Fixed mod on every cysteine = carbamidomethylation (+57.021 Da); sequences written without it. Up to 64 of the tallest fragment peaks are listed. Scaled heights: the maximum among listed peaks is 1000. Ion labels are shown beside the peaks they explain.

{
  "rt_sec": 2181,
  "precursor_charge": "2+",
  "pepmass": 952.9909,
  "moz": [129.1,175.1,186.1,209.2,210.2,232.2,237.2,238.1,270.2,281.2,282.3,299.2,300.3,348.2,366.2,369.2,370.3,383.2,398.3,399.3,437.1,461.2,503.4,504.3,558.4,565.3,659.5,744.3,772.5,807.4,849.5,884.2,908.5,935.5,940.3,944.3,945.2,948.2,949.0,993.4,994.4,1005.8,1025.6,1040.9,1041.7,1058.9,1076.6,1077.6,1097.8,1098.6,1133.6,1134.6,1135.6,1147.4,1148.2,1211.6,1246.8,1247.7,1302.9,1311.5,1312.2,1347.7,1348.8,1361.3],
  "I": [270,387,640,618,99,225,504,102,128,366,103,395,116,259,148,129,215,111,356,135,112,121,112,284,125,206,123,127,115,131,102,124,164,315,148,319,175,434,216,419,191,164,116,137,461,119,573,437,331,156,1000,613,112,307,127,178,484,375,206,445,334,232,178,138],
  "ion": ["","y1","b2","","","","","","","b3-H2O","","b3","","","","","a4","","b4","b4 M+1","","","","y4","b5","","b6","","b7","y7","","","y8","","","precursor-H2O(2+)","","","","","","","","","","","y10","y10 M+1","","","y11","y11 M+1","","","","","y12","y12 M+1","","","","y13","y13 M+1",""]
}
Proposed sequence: GKIVCTLGPATSTDETVR
Match probability: 0.99
PTMs: only the fixed ones; Precursor error: -0.0 ppm; Matched intensity: 46%; Backbone bonds with an ion: 11 of 17; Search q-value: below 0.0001; Order not fixed by the main ion series: G1-K2, P9-A10, S12-D14, E15-V17

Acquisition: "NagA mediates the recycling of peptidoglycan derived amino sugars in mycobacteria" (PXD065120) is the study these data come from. Material from Mycolicibacterium smegmatis was analysed. Sample details: material: whole cells; medium: Middlebrook 7H9; time: mid-exponential phase (OD600 0.8); genotype: wild type. For digestion, trypsin was used. Tandem mass spectra were obtained on Orbitrap Fusion. The fragment scans are low resolution (about ±0.5 m/z).